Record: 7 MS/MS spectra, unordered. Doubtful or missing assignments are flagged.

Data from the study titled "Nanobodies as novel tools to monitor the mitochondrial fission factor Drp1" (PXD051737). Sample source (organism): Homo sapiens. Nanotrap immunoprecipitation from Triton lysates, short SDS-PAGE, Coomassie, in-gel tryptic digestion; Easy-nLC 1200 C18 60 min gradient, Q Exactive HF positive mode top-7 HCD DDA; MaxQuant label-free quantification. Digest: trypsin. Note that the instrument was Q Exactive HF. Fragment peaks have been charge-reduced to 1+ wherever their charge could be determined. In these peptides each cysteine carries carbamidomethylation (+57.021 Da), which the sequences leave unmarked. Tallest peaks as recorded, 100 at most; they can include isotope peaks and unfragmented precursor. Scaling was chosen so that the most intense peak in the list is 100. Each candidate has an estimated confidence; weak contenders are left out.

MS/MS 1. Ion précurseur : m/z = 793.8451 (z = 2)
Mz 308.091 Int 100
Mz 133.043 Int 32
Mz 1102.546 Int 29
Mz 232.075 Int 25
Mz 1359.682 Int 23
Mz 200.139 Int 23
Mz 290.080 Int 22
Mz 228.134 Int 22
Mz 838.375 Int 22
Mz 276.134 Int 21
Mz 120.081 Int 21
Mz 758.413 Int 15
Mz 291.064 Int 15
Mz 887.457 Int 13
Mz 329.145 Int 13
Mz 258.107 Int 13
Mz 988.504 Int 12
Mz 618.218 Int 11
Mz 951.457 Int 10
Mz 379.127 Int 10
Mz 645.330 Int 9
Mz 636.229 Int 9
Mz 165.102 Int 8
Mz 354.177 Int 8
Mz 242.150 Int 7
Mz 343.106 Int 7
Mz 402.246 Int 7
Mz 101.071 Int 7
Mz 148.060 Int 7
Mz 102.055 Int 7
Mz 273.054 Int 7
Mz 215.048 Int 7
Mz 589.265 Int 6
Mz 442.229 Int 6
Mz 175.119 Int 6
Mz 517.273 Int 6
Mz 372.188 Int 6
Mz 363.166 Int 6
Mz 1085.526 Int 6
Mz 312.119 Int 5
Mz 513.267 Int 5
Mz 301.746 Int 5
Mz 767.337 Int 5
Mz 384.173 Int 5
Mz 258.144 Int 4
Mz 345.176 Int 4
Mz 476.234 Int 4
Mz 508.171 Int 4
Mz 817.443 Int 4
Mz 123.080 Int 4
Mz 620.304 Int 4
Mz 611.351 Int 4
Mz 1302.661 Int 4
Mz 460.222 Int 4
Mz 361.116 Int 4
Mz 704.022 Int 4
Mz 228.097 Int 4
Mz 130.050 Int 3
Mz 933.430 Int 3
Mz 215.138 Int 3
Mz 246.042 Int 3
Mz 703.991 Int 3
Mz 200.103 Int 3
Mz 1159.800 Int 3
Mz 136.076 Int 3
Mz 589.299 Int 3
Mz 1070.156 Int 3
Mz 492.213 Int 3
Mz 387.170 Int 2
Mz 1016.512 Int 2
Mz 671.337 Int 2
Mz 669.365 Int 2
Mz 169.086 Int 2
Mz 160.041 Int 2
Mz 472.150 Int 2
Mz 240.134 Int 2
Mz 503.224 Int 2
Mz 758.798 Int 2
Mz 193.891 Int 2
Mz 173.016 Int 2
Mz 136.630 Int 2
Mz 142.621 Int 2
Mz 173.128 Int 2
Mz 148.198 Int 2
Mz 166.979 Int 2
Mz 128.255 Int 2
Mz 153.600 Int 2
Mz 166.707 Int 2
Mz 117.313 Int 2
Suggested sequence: FQSSAVM[+15.9949]ALQEACE
Match probability: 99%
Backbone bonds with an ion: 10 of 13 | Neutral mass: 1585.676 Da | Peptide ends: one end was not made by the enzyme
Fragment ions: Imm-Q (101.071), Imm-E (102.055), Imm-F (120.081), y1-H2O (130.050), Imm-C(cam) (133.043), y1 (148.060), internal SAV-H2O (240.134), internal SAV (258.144), b2 (276.134), y2-H2O (290.080), y2 (308.091), internal QEA (329.145), internal SSAV (345.176), y3-H2O (361.116), b3 (363.166), y3 (379.127), internal ALQE (442.229), internal M[+15.9949]ALQ (460.222), b5-H2O (503.224), y4 (508.171), y5-H2O (618.218), b6 (620.304), y5 (636.229), b7 (767.337), b8 (838.375), b9-CH4SO (887.457), b9 (951.457)

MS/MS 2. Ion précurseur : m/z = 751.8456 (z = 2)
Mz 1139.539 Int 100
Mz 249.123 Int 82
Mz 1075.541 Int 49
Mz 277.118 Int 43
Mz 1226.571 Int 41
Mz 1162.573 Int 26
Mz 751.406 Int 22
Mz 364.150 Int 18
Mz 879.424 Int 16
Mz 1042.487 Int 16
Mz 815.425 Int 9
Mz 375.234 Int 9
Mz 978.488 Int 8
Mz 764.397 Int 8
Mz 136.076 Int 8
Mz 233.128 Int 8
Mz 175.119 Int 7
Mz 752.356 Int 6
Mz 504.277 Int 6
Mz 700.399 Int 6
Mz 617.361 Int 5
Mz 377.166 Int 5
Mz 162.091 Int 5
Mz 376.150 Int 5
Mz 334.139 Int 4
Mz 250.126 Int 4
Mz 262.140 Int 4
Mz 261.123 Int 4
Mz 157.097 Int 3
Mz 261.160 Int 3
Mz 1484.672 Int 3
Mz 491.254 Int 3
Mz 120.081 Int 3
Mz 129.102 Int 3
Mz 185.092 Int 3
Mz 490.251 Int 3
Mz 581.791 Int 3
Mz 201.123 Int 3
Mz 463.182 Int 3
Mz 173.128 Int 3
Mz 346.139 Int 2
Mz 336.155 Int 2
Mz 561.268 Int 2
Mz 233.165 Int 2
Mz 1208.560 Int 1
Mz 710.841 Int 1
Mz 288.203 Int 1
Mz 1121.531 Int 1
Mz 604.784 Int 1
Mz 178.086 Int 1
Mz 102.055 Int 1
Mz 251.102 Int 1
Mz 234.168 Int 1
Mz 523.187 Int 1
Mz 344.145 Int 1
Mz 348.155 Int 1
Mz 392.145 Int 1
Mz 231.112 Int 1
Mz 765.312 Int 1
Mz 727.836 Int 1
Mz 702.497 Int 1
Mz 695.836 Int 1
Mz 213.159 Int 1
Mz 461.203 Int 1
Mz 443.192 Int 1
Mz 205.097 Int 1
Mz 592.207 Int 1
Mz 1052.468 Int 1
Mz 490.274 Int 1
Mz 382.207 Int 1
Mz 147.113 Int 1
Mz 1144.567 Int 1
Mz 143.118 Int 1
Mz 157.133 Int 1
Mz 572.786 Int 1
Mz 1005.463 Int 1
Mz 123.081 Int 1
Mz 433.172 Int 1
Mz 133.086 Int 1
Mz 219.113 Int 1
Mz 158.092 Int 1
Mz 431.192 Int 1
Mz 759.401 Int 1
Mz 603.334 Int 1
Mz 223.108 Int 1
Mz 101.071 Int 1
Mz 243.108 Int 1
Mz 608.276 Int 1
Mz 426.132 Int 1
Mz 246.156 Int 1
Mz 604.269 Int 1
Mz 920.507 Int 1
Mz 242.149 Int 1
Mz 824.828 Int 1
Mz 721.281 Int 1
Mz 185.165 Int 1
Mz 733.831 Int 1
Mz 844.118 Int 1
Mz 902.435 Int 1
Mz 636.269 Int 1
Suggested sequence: [+26.0157]-SYSPYDM[+15.9949]LESIR
Match probability: 60%
Other contenders: another sequence or form (40%)
Neutral mass: 1501.677 Da
Fragment ions: Imm-E (102.055), Imm-Y (136.076), internal SP-CO (157.097), y1-NH3 (158.092), internal SI-CO (173.128), y1 (175.119), internal SP (185.092), internal SI (201.123), internal YS-CO (223.108), internal PY-CO (233.128), a2 (249.123), a2 M+1 (250.126), internal YS (251.102), internal PY (261.123), b2 (277.118), y2 (288.203), a3 (336.155), b3-H2O (346.139), internal YSP (348.155), b3 (364.150), y3 (375.234), internal PYD (376.150), internal YDM[+15.9949] (426.132), b4-H2O (443.192), b4 (461.203), internal SPYD (463.182), y4 (504.277), internal PYDM[+15.9949] (523.187), y9-H2O++ (561.268), y10-H2O++ (604.784), y5 (617.361), internal PYDM[+15.9949]L (636.269), y6-CH4SO (700.399), b6-H2O (721.281), y6 (764.397), internal PYDM[+15.9949]LE (765.312), y7-CH4SO (815.425), y7 (879.424), y8-CH4SO (978.488), y8 (1042.487), y9-CH4SO (1075.541), y9-H2O (1121.531), y9 (1139.539), y10-CH4SO (1162.573), y10-H2O (1208.560), y10 (1226.571)

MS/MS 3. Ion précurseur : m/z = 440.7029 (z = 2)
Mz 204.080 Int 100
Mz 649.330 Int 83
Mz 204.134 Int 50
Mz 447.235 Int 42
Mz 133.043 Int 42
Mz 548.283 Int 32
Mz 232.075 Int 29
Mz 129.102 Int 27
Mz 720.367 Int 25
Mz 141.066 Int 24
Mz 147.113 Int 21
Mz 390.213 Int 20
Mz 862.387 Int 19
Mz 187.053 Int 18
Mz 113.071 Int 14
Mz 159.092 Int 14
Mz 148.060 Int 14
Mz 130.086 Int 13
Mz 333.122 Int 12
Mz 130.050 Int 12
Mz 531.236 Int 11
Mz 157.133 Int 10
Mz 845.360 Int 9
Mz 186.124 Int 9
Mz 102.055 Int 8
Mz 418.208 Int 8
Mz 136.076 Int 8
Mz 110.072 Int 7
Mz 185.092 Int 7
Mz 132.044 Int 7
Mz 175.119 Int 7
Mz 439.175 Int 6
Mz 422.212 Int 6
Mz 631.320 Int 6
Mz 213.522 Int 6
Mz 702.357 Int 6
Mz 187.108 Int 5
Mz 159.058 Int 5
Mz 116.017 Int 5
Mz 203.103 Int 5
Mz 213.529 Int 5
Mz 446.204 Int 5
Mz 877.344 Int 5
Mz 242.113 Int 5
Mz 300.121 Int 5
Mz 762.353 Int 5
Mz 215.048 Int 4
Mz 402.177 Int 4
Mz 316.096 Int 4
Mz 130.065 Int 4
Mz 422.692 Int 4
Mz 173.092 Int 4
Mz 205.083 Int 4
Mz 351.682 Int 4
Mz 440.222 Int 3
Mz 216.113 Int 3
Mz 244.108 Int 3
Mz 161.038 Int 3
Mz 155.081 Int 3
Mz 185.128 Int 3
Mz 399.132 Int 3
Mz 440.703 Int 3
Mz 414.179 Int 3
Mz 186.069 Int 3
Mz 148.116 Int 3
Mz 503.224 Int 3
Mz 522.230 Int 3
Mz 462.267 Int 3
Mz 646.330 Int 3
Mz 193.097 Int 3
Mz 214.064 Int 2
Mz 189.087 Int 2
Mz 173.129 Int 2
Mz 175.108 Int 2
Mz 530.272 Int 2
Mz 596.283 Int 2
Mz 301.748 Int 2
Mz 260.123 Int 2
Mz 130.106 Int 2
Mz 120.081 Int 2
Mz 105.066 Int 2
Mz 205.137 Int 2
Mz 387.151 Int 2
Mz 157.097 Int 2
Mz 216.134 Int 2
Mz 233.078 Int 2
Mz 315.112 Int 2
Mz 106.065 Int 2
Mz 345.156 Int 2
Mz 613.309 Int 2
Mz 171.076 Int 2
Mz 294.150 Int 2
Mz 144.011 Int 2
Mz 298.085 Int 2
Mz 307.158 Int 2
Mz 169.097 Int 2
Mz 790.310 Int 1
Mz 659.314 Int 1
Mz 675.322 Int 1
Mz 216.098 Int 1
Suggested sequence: CATTGWGK
Match probability: 99%
Backbone bonds with an ion: 7 of 7 | Neutral mass: 879.391 Da | Peptide ends: one end was not made by the enzyme
Fragment ions: y1-H2O (129.102), y1-NH3 (130.086), a1 (133.043), y1 (147.113), y1 M+1 (148.116), internal AT-H2O (155.081), Imm-W (159.092), internal AT (173.092), internal TT-CO (175.108), internal TT-H2O (185.092), y2-H2O (186.124), y2-NH3 (187.108), internal TT (203.103), a2 (204.080), y2 (204.134), a2 M+1 (205.083), y2 M+1 (205.137), b2-H2O (214.064), internal GW-CO (216.113), b2 (232.075), b2 M+1 (233.078), internal TTG-H2O (242.113), internal GW (244.108), internal TTG (260.123), b3-H2O (315.112), b3 (333.122), internal TGW (345.156), y7-H2O++ (351.682), y3 (390.213), internal TGWG (402.177), p++ (440.703), internal TTGW (446.204), y4 (447.235), y5-H2O (530.272), y5 (548.283), y6-H2O (631.320), y6 (649.330), y7-H2O (702.357), y7 (720.367)

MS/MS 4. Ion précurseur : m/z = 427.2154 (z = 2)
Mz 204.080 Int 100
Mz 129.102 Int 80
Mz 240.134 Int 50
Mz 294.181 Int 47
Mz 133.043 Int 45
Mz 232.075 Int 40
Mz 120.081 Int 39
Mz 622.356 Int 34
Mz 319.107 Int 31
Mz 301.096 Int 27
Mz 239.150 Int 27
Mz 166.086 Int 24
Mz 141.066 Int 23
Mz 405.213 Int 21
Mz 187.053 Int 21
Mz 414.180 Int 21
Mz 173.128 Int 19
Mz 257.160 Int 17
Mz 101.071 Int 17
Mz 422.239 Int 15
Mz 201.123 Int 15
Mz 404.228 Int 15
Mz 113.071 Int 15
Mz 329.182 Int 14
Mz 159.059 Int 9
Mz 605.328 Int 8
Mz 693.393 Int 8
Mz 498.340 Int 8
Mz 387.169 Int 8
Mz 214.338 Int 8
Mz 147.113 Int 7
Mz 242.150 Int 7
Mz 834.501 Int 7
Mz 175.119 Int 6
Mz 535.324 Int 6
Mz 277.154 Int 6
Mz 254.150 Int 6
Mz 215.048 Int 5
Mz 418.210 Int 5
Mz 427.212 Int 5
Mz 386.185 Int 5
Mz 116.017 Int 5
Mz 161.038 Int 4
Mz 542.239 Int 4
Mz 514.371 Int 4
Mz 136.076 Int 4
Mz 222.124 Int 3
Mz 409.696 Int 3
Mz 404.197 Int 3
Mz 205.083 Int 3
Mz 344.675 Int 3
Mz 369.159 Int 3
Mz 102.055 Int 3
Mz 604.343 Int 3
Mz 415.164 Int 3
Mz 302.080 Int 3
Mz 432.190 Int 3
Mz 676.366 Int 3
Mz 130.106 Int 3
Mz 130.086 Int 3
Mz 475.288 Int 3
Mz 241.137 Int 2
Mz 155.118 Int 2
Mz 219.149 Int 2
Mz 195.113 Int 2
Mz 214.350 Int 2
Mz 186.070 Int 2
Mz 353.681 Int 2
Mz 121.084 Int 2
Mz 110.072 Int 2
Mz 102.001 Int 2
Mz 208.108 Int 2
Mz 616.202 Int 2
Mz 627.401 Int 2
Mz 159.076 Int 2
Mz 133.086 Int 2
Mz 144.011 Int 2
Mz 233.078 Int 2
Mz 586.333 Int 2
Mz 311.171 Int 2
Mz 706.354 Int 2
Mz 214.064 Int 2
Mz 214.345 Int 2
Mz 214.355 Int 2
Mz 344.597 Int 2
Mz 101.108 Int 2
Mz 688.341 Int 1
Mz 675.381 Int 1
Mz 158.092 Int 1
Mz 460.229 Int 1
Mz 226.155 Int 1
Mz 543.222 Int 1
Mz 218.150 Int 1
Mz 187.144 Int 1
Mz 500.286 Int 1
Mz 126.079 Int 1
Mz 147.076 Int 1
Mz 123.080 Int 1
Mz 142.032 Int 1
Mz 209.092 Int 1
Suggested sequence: CASIQKF
Match probability: 75%
Other contenders: CASLQKF (25%)
Neutral mass: 852.416 Da
Fragment ions (top candidate): Imm-Q (101.071), Imm-K (101.108), Imm-F (120.081), Imm-F M+1 (121.084), a1 (133.043), internal AS-H2O (141.066), internal AS (159.076), y1 (166.086), internal SI-CO (173.128), internal SI (201.123), a2 (204.080), a2 M+1 (205.083), b2-H2O (214.064), b2 (232.075), b2 M+1 (233.078), internal IQ (242.150), internal QK (257.160), y2-NH3 (277.154), y2 (294.181), b3-H2O (301.096), internal SIQ-H2O (311.171), b3 (319.107), internal SIQ (329.182), b6++ (344.675), a4 (404.197), y3-H2O (404.228), y3-NH3 (405.213), b4-H2O (414.180), p-H2O++ (418.210), y3 (422.239), p++ (427.212), b4 (432.190), y4 (535.324), b5-H2O (542.239), b5-NH3 (543.222), y5-H2O (604.343), y5-NH3 (605.328), y5 (622.356), y6-H2O (675.381), y6-NH3 (676.366), b6 (688.341), y6 (693.393)

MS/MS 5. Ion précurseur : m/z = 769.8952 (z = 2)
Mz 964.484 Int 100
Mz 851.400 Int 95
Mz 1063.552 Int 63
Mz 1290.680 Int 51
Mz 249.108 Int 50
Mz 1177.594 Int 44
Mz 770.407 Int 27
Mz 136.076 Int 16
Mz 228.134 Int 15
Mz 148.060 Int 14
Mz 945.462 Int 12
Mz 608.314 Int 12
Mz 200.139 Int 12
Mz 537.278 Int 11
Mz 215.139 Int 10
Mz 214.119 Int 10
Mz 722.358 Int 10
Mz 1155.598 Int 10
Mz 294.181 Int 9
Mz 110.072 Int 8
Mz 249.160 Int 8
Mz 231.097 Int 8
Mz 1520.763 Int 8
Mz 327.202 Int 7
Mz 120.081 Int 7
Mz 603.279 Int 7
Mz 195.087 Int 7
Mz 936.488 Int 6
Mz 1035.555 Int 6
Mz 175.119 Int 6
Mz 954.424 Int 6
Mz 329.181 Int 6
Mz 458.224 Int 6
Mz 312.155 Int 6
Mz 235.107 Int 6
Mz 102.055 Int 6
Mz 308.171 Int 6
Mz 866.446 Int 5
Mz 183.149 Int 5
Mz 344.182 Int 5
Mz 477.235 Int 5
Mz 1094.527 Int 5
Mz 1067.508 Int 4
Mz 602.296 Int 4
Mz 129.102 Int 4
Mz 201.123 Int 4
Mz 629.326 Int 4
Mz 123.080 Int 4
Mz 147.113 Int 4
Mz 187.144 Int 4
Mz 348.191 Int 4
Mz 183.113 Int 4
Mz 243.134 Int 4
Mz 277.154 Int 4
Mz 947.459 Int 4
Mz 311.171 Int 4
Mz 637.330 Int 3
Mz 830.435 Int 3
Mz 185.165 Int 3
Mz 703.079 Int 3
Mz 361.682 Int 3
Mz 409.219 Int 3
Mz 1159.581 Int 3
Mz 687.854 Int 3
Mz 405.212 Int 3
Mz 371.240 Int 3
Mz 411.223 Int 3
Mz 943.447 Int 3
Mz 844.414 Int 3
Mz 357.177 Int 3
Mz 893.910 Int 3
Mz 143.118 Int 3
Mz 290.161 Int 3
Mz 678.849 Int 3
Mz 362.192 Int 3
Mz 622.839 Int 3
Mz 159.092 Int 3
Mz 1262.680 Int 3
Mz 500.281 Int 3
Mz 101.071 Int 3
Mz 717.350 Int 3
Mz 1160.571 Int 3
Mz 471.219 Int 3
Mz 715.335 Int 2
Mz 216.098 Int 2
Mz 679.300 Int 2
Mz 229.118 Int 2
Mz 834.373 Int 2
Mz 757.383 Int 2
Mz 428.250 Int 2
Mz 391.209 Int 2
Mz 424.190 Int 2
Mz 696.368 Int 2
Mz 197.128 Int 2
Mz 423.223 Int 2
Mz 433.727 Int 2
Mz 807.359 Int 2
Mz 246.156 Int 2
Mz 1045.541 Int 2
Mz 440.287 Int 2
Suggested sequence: HGITQANELVNLTE
Match probability: 99%
Backbone bonds with an ion: 12 of 13 | Protein: Exportin-2 (CSE1L, P55060) | Neutral mass: 1537.776 Da | Peptide ends: one end was not made by the enzyme
Fragment ions: Imm-Q (101.071), Imm-E (102.055), Imm-H (110.072), y1 (148.060), internal IT-CO (187.144), b2 (195.087), internal IT-H2O (197.128), internal NL-CO (200.139), internal VN (214.119), internal IT (215.139), internal NL (228.134), y2-H2O (231.097), internal EL (243.134), y2 (249.108), b3-H2O (290.161), b3 (308.171), internal NLT-H2O (311.171), internal LVN (327.202), internal NLT (329.181), y3-H2O (344.182), internal NEL (357.177), b7++ (361.682), y3 (362.192), b4-H2O (391.209), b4 (409.219), internal VNLT (428.250), internal LVNL (440.287), y4-H2O (458.224), b5 (537.278), b6 (608.314), b12-NH3++ (637.330), b13-NH3++ (687.854), b13++ (696.368), b7 (722.358), b8-NH3 (834.373), b8 (851.400), a9 (936.488), b9-NH3 (947.459), b9 (964.484), a10 (1035.555), b10-H2O (1045.541), b10 (1063.552), b11-H2O (1159.581), b11-NH3 (1160.571), b11 (1177.594), a12 (1262.680), b12 (1290.680)

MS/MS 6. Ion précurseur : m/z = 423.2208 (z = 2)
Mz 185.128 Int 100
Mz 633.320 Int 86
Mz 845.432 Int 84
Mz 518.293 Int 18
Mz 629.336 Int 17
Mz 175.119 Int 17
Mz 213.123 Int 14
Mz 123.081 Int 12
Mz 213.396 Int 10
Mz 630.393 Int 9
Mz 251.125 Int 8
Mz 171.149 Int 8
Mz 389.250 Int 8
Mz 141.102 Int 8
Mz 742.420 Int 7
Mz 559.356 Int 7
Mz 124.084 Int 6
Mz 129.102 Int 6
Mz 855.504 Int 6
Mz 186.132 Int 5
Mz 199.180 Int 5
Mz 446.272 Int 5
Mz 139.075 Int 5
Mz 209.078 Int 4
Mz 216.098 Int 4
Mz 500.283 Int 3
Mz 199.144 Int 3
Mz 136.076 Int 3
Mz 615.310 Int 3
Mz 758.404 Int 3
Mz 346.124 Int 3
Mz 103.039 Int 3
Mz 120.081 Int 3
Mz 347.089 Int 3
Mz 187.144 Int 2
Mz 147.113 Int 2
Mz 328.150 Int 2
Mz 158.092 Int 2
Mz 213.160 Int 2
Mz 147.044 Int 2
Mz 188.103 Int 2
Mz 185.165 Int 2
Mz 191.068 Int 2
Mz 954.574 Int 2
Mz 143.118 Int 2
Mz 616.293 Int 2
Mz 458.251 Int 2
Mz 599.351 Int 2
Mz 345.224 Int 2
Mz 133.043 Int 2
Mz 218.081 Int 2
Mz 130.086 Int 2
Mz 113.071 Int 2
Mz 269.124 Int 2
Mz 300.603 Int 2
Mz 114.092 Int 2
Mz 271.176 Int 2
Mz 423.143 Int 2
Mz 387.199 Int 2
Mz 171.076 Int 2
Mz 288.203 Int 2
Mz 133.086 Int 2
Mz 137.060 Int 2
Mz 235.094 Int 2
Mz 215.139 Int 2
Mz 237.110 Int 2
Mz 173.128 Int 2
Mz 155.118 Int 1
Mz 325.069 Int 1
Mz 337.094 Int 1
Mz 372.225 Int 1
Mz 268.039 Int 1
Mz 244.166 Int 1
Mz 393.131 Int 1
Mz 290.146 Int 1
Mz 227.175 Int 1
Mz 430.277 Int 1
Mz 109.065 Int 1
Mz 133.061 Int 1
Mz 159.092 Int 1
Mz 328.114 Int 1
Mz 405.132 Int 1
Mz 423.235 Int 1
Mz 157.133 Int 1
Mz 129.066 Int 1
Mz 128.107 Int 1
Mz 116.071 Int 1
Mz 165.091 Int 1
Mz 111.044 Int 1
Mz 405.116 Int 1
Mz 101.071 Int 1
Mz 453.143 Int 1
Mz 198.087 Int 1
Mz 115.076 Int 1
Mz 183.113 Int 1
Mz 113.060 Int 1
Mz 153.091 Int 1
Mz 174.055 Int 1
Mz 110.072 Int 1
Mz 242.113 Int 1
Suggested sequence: [+26.0157]-SVDETLR
Match probability: 40%
Other contenders: another sequence or form (60%)
Neutral mass: 844.427 Da
Fragment ions: y1-NH3 (158.092), y1 (175.119), a2 (185.128), a2 M+1 (186.132), internal TL-CO (187.144), b2 (213.123), internal TL (215.139), y2-NH3 (271.176), y2 (288.203), internal DET-H2O (328.114), b3 (328.150), internal DET (346.124), y3-NH3 (372.225), y3 (389.250), y4-H2O (500.283), y4 (518.293), y5-H2O (615.310), y5-NH3 (616.293), y5 (633.320), p (845.432)

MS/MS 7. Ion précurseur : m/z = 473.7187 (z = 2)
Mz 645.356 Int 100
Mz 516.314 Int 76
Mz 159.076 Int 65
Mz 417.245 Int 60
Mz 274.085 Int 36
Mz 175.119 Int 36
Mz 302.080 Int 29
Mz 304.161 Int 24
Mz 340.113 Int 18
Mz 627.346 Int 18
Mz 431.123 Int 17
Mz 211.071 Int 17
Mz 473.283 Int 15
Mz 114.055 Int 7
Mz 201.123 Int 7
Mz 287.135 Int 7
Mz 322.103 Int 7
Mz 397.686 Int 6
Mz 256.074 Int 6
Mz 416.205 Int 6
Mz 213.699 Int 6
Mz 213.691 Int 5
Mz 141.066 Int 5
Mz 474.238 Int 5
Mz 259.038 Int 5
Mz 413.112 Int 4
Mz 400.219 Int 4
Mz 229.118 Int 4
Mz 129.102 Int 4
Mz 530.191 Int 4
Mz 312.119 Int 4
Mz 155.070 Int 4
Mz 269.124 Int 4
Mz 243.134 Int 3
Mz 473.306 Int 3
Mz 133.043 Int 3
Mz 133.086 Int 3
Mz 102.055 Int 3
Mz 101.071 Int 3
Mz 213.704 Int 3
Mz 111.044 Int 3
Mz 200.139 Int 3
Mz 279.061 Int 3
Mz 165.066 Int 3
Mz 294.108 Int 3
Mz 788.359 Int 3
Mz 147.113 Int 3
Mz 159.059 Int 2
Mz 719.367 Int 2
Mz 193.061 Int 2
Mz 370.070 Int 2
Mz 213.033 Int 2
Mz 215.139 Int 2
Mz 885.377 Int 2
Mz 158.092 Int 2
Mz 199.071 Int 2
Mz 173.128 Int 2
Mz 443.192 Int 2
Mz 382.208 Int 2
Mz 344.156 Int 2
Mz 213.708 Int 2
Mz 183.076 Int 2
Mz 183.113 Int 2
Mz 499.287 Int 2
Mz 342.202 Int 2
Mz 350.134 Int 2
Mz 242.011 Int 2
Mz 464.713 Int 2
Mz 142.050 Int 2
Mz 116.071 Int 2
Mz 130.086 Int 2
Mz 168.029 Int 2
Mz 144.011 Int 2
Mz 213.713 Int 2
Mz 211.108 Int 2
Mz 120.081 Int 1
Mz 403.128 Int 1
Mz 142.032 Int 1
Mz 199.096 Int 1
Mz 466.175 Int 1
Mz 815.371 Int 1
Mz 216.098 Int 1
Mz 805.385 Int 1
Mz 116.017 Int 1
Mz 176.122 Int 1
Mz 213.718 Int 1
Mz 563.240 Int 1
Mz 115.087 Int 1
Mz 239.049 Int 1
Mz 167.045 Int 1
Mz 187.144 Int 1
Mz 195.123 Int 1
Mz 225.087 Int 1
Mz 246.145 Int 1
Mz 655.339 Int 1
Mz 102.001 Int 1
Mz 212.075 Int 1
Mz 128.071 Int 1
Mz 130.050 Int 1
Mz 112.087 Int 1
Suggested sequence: [+26.0157]-DCEVIER
Match probability: 90%
Backbone bonds with an ion: 6 of 6 | Protein: Dynamin-1-like protein (DNM1L, O00429) | Neutral mass: 945.423 Da
Fragment ions: Imm-E (102.055), Imm-R-NH3 (112.087), a1 (114.055), Imm-C(cam) (133.043), b1 (142.050), y1-NH3 (158.092), y1 (175.119), y1 M+1 (176.122), internal EV-CO (201.123), internal EV-H2O (211.108), internal IE-CO (215.139), internal EV (229.118), internal IE (243.134), a2 (274.085), y2-NH3 (287.135), b2 (302.080), y2 (304.161), internal EVI (342.202), y3-NH3 (400.219), a3 (403.128), b3-H2O (413.112), y3 (417.245), b3 (431.123), p-H2O++ (464.713), y4-NH3 (499.287), y4 (516.314), b4 (530.191), y5-H2O (627.346), y5 (645.356), y6-NH3 (788.359), y6 (805.385)